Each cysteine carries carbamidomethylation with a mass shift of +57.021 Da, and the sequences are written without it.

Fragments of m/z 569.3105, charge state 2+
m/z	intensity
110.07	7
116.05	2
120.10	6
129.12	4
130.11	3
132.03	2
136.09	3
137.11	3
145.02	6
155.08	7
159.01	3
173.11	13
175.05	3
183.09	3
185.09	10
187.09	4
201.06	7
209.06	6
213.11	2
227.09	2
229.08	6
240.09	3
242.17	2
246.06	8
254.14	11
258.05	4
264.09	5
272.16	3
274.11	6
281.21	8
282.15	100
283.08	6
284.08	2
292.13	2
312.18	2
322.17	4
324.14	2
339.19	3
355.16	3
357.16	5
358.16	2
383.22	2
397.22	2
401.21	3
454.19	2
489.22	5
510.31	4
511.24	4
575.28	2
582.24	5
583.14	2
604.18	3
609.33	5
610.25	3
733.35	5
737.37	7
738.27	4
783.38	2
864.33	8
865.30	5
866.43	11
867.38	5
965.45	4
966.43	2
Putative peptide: ATVEQVLDPR[+10.0083]
Match confidence: 0.99
Could also be: none
Modifications: a heavy SILAC label on R10; Mass error: -0.1 ppm; Share of listed intensity explained: 52%; Cleavages seen: 8 of 9; Observed mass: 1136.606 Da
Fragment assignments:
110.07	7	none
116.05	2	none
120.10	6	none
129.12	4	none
130.11	3	none
132.03	2	none
136.09	3	none
137.11	3	none
145.02	6	a2
155.08	7	b2-H2O
159.01	3	none
173.11	13	b2
175.05	3	none
183.09	3	none
185.09	10	y1
187.09	4	none
201.06	7	none
209.06	6	none
213.11	2	none
227.09	2	none
229.08	6	none
240.09	3	none
242.17	2	none
246.06	8	none
254.14	11	b3-H2O
258.05	4	none
264.09	5	none
272.16	3	b3
274.11	6	none
281.21	8	none
282.15	100	y2
283.08	6	none
284.08	2	none
292.13	2	none
312.18	2	none
322.17	4	none
324.14	2	none
339.19	3	none
355.16	3	none
357.16	5	none
358.16	2	none
383.22	2	b4-H2O
397.22	2	y3
401.21	3	b4
454.19	2	none
489.22	5	none
510.31	4	y4
511.24	4	none
575.28	2	none
582.24	5	none
583.14	2	none
604.18	3	none
609.33	5	y5
610.25	3	none
733.35	5	none
737.37	7	y6
738.27	4	y6 iso1
783.38	2	none
864.33	8	none
865.30	5	none
866.43	11	y7
867.38	5	y7 iso1
965.45	4	y8
966.43	2	y8 iso1

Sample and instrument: Organism of origin: Homo sapiens. The data come from Orbitrap Fusion. Low-resolution MS/MS; allow 0.5 m/z on fragment masses.